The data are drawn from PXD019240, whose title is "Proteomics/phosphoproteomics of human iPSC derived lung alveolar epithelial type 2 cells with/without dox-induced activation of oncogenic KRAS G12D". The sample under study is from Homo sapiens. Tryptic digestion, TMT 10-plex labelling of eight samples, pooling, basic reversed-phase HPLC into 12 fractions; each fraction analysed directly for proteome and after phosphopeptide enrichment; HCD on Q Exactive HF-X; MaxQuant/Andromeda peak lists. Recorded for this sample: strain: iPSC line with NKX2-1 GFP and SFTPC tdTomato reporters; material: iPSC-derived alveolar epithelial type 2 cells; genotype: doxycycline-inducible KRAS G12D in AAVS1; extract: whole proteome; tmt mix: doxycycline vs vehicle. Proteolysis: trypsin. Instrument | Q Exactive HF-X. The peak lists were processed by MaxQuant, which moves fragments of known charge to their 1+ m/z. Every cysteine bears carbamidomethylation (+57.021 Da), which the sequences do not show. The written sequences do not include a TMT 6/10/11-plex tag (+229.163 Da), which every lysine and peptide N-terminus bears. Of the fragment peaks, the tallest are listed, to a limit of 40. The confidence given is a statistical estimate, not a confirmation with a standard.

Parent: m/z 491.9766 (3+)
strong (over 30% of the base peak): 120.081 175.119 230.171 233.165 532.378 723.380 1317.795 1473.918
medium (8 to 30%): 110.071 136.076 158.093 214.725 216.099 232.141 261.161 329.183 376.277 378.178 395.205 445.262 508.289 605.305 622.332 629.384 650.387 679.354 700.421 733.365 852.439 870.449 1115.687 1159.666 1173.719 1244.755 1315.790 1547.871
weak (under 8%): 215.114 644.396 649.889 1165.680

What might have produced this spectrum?
AGSLAALEKR
Confidence: confident, 99%
Other candidates: n/a

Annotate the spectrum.
parent 1473.918 | intact tag 230.171 | y1 175.119 | y2 532.378 | b5 629.384 | b6 700.421 | b3 445.262 | y1-NH3 158.093 | y9 1173.719 | y3-NH3 644.396